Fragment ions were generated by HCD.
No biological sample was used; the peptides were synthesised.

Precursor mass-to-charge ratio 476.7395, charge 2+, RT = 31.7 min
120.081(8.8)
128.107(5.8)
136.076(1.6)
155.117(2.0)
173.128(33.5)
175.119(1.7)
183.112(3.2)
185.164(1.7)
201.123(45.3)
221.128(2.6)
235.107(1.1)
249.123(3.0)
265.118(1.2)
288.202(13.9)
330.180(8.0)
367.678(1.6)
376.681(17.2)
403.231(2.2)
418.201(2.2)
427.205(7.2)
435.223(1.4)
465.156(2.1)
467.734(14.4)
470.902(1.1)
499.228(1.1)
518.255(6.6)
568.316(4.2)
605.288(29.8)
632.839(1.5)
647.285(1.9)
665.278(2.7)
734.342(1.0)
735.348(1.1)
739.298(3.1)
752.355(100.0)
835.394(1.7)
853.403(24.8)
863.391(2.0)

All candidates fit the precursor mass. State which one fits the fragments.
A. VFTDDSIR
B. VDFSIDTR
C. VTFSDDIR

C = VTFSDDIR.

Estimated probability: 0.99
Ions assigned: y6 752.36; b2 201.12; a2 173.13; y5 605.29; y7 853.40; y6^2+ 376.68; p-H2O^2+ 467.73; y2 288.20; imm(F) 120.08; b3-H2O 330.18; y7^2+ 427.21; y4 518.26; b2-H2O 183.11; internal TF 249.12; b6 665.28; internal TF-CO 221.13; y7-H2O^2+ 418.20; y3 403.23; y7-H2O 835.39; y1 175.12; y6-H2O^2+ 367.68; b4 435.22; internal FS 235.11; y6-H2O 734.34